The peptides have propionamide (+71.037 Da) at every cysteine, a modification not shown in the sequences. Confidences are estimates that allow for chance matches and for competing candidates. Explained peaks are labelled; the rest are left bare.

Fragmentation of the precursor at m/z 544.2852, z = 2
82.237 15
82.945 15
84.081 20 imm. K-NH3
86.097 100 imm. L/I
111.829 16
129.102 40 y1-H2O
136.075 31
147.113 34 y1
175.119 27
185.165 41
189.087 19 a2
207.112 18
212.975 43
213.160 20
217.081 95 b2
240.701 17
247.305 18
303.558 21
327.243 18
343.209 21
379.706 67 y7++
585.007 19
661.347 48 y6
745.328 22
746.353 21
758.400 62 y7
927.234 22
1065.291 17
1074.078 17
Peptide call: SELPPSTQTK [90%]
Calculated mass: 1086.5557 Da; Precursor error: +0.1 ppm; Explained intensity: 52%; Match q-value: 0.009; Source protein: Craniofacial development protein 2 (CFDP2, O02751); Protein positions: 123-132; Organism: Bos taurus; Neutral mass: 1086.556 Da

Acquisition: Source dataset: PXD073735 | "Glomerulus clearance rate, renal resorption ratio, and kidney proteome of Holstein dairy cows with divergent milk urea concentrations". Origin (species): Bos taurus. The protease used was trypsin. Recorded on Q Exactive HF.